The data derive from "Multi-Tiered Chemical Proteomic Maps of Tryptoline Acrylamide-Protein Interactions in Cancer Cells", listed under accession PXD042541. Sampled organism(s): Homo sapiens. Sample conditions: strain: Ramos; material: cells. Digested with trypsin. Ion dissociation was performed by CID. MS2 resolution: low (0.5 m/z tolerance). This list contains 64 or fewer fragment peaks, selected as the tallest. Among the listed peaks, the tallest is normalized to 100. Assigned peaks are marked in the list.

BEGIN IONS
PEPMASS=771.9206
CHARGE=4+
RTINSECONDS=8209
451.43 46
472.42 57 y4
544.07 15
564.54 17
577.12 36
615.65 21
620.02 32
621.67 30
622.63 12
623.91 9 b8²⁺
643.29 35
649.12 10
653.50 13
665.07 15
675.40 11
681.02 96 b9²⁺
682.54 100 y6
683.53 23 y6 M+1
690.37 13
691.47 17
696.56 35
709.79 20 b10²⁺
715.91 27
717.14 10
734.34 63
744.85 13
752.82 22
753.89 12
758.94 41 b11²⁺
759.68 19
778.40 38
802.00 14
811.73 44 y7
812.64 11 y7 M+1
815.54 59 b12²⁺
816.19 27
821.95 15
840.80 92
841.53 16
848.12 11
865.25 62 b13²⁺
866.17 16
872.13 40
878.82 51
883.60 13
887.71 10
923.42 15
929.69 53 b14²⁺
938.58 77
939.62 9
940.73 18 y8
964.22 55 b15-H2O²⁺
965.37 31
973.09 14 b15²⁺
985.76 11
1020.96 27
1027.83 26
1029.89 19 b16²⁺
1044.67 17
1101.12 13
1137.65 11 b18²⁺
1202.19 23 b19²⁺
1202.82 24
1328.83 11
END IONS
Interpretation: (+304.21)-TLNHFDLTNGVLVESLSEEPLPSLR
Match probability: 99%
Modifications: a TMTpro tag on the N-terminus
Formula: C131[13C]7H223N33[15N]2O44
Precursor mass error: +2.2 ppm
Protein match: E3 ubiquitin-protein ligase RNF169 (RNF169, Q8NCN4)
Position in protein: 595-619
Protein's organism: Homo sapiens